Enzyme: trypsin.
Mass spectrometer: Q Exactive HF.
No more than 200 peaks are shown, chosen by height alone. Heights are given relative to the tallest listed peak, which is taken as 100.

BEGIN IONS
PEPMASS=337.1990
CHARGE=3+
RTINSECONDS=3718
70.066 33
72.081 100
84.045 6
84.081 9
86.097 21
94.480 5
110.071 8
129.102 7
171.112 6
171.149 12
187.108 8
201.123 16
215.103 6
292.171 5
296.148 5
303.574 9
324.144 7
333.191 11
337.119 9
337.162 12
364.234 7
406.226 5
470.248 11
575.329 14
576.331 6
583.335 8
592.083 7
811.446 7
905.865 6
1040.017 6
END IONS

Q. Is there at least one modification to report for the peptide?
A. No, none to report.

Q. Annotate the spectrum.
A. 72.081 (imm. V) | 84.081 (imm. K-NH3) | 86.097 (imm. L/I) | 110.071 (imm. H) | 129.102 (y1-H2O) | 171.149 (a2) | 187.108 (int(VD-CO)) | 215.103 (int(VD)) | 292.171 (y4^2+) | 296.148 (int(HW-CO)) | 324.144 (int(HW)) | 333.191 (y2) | 364.234 (int(LLH)) | 406.226 (y6^2+) | 470.248 (y3) | 583.335 (y4) | 811.446 (y6)

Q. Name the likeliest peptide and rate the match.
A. VVDLLHWK 99%

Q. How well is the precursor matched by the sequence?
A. That is an error of -0.5 ppm, since the calculated m/z is 337.1992.

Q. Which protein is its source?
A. Reticulon (RTN2, A0AAA9SN49), residues 387 to 394.

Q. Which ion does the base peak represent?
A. m/z 72.081 is labelled imm. V, which refers to the immonium ion of valine.

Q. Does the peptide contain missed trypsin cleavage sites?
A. Missed sites: 0.